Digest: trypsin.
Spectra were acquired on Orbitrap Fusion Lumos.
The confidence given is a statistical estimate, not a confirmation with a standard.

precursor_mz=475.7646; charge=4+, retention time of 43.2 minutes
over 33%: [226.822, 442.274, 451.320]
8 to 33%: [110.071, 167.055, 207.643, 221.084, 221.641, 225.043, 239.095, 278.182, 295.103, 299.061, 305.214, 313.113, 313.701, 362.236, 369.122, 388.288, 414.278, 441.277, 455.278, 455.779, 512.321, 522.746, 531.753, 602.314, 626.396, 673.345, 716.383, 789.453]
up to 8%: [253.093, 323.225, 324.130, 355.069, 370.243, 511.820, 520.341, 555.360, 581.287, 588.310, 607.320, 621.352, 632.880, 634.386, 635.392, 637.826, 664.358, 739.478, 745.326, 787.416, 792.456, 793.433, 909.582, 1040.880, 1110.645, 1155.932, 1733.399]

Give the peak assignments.
* 451.320 = y1
* 602.314 = y2
* 531.753 = y6++
* 581.287 = y7++
* 637.826 = y8++
* 673.345 = y9++
* 442.274 = b1
* 221.641 = b1++
* 555.360 = b2
* 278.182 = b2++
* 626.396 = b3
* 313.701 = b3++
* 739.478 = b4
* 370.243 = b4++
* 909.582 = b6
* 522.746 = y6-H2O++
* 414.278 = a1
* 253.093 = int. HD
* 324.130 = int. AHD
* 110.071 = imm(H)
* 305.214 = tag ion

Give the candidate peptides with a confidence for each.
{"(+304.21)-HIALVAHDHC(+47.98)K(+304.21)": "good, 90%"}

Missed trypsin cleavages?
Missed sites: 0.

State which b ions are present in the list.
b1, b2, b3, b4 and b6.